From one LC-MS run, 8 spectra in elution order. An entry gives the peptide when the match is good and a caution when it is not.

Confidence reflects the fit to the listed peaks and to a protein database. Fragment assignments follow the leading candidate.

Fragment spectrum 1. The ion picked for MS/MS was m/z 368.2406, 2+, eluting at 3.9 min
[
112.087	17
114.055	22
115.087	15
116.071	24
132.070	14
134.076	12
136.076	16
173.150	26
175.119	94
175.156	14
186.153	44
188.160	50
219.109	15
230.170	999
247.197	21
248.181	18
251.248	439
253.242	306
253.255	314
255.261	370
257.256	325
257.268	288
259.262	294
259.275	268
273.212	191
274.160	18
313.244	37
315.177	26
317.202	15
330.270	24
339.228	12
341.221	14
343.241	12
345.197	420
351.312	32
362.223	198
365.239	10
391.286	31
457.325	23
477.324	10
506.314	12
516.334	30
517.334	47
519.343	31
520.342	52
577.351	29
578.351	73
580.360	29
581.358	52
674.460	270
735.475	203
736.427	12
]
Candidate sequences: no reliable match
Observed mass: 734.467 Da

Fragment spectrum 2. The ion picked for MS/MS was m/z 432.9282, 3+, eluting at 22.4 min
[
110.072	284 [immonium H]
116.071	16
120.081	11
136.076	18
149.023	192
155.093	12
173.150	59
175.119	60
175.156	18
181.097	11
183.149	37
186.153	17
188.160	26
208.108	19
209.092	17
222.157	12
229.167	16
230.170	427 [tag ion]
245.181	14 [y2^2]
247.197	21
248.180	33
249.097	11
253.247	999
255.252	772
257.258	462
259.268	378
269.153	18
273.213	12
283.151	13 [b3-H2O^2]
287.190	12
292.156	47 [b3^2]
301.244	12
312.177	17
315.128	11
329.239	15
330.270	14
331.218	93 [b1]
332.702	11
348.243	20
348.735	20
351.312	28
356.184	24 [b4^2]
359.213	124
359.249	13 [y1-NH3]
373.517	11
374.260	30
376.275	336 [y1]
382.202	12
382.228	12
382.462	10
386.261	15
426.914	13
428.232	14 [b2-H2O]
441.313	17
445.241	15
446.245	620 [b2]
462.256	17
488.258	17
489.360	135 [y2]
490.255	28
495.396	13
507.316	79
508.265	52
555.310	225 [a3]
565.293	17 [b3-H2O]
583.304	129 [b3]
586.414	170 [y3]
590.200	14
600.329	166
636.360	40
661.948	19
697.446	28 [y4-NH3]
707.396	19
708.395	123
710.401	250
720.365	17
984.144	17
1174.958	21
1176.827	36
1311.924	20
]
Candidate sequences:
  [+229.1629]-TDHQPIK[+229.1629]: 75%
Observed mass: 1295.763 Da

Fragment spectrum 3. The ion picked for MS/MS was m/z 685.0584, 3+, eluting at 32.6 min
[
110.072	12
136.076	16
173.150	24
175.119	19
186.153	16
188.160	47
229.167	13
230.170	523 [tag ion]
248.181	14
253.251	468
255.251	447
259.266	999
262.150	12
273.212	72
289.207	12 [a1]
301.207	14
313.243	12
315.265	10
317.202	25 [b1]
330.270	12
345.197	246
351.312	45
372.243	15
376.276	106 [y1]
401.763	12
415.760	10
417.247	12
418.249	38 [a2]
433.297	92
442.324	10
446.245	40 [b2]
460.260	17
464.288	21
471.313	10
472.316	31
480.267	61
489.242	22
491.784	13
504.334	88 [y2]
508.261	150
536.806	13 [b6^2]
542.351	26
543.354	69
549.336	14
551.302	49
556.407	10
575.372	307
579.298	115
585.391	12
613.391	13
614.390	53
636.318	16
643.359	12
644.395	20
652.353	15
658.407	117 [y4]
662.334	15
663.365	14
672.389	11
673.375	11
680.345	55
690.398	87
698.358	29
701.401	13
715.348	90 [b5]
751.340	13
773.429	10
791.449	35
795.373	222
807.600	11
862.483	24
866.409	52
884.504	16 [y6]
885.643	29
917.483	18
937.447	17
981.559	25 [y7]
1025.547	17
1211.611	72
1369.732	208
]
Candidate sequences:
  [+229.1629]-SEPGDK[+229.1629]PPEPGQK[+229.1629]: 80%
Observed mass: 2052.153 Da
Likely also present: [+229.1629]-DYATDAAGK[+229.1629] (2+, m/z 685.37): 433.30 (y2); 508.26 (b2); 575.37 (y4); 579.30 (b3); 680.35 (b4); 690.40 (y5); 791.45 (y6); 795.37 (b5); 862.48 (y7); 866.41 (b6); 937.45 (b7); 1025.55 (y8)

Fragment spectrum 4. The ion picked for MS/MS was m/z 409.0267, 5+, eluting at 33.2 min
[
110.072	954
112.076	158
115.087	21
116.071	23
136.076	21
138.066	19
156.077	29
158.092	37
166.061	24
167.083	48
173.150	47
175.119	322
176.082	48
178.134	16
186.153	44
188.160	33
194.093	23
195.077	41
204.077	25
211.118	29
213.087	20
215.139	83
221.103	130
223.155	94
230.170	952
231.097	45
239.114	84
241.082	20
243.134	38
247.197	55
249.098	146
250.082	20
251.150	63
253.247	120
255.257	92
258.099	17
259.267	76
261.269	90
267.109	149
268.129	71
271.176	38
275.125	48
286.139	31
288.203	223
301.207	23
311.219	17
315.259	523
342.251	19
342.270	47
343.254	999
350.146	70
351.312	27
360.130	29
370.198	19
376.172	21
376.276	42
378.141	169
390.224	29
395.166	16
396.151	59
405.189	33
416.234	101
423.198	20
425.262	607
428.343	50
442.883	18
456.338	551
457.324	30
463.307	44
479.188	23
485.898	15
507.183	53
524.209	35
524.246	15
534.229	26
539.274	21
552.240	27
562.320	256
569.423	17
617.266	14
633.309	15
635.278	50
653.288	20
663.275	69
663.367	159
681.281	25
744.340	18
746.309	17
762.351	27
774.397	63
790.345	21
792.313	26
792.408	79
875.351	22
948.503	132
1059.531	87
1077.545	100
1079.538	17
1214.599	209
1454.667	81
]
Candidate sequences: no confident match
Observed mass: 2040.097 Da

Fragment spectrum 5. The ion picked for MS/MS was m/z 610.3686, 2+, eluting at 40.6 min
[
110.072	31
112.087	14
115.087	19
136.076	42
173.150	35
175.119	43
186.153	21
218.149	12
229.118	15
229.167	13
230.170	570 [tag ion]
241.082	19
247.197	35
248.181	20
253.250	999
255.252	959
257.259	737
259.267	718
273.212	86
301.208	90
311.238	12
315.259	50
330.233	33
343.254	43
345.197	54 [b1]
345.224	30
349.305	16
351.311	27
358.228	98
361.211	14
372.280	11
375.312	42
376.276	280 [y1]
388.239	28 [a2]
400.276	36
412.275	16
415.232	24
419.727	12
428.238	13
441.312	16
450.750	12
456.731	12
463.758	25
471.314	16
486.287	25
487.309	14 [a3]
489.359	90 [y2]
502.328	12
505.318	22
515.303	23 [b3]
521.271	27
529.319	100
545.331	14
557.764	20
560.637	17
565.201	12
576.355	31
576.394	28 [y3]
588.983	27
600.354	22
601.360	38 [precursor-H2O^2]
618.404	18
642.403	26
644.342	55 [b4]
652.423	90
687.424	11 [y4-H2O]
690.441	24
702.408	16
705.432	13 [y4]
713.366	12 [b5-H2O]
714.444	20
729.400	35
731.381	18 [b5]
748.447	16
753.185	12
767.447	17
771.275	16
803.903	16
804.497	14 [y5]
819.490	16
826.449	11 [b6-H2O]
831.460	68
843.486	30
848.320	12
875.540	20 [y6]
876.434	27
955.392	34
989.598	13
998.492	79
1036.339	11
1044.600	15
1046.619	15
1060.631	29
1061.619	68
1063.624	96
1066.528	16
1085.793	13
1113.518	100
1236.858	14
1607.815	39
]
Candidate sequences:
  [+229.1629]-DAVESLK[+229.1629]: 90%
Chemical formula: C48[13C]8H96N10[15N]2O17
Bond coverage: 6 of 6
Observed mass: 1218.723 Da
Residues whose order the peaks leave open: none

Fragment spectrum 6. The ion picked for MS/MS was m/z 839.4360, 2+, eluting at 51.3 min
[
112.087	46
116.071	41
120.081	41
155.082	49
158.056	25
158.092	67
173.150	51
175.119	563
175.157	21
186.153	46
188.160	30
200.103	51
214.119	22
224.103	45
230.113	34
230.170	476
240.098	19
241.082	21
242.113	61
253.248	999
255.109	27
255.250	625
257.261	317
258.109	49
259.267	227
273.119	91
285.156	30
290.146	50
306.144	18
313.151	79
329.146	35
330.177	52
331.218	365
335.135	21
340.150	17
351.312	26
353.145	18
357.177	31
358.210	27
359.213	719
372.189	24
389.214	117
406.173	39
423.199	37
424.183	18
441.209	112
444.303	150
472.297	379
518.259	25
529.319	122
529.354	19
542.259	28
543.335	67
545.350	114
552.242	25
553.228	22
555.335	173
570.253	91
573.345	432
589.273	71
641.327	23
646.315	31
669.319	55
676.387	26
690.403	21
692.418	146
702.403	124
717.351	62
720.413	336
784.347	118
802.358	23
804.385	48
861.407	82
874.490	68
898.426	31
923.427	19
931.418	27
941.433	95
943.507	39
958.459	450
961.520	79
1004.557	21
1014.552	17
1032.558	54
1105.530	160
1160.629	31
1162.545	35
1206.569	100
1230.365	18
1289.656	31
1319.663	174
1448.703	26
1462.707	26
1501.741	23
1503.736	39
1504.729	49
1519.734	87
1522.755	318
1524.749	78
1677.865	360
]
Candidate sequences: unidentified
Observed mass: 1676.857 Da

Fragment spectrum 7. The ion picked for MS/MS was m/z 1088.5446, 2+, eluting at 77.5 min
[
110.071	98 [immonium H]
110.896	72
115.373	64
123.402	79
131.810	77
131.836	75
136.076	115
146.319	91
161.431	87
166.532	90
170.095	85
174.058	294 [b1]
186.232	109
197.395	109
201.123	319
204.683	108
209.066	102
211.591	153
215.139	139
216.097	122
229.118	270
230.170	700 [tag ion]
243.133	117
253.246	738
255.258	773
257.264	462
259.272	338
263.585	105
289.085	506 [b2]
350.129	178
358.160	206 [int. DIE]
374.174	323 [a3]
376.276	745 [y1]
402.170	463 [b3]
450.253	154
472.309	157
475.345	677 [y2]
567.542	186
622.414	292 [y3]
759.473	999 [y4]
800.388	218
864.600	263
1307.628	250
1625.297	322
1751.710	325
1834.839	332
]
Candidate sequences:
  [+42.0106]-MDIEQSQSDLIDHFVK[+229.1629]: 90%
Chemical formula: C92[13C]4H151N22[15N]O32S
Bond coverage: 7 of 15
Observed mass: 2175.075 Da
Residues whose order the peaks leave open: E4-D12

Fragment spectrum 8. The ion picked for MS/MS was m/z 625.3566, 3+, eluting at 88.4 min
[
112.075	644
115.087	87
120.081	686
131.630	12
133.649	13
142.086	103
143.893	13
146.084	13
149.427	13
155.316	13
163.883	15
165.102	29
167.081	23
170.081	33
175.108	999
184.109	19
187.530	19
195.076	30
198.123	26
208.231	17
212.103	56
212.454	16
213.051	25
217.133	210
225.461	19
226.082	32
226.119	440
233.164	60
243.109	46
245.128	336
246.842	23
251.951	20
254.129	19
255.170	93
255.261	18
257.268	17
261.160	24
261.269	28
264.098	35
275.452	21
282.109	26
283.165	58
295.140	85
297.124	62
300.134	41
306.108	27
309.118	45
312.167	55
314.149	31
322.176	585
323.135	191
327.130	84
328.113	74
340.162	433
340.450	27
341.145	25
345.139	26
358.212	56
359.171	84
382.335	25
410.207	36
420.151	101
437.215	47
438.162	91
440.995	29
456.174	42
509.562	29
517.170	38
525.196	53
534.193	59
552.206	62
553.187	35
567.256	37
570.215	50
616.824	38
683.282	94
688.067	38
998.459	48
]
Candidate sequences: no peptide assigned
Observed mass: 1873.048 Da

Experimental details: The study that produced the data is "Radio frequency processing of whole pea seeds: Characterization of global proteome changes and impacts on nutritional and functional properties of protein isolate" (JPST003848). Source species: Lathyrus oleraceus subsp. oleraceus. The digestion used trypsin. These spectra were measured on Q Exactive.